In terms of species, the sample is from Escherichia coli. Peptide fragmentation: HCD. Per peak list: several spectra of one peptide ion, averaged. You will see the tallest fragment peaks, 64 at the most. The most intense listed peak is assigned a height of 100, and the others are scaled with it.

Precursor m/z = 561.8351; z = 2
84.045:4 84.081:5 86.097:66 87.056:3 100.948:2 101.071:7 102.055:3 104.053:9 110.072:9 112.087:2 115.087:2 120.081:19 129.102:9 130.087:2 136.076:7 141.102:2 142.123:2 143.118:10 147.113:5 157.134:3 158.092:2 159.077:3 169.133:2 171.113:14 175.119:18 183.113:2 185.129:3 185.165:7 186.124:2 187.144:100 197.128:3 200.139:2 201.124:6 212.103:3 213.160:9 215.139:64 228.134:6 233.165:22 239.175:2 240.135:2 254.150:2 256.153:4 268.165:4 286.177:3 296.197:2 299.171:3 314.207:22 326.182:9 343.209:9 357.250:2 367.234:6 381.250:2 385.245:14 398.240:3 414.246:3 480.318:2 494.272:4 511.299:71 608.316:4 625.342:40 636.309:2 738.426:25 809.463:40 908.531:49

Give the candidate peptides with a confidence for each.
{"TIVALNPAPAR": "almost certain"}

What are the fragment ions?
86.097 Imm-L/I; 87.056 Imm-N; 112.087 Imm-R-NH3; 143.118 int(VA-CO); 157.134 int(AL-CO); 158.092 y1-NH3; 171.113 int(VA); 175.119 y1; 185.129 int(AL); 185.165 int(IV-CO); 187.144 a2; 197.128 b2-H2O; 200.139 int(LN-CO); 212.103 int(NP); 213.160 int(IV); 215.139 b2; 228.134 int(LN); 240.135 int(APA); 256.153 y5++; 296.197 b3-H2O; 299.171 int(ALN); 314.207 b3; 326.182 y3-NH3; 343.209 y3; 357.250 a4; 367.234 b4-H2O; 385.245 b4; 398.240 int(VALN); 414.246 y4; 480.318 b5-H2O; 494.272 y5-NH3; 511.299 y5; 608.316 y6-NH3; 625.342 y6; 738.426 y7; 809.463 y8; 908.531 y9

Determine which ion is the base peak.
The m/z 187.144 peak is a2, meaning the first 2 residues (TI), charge 1+, minus CO.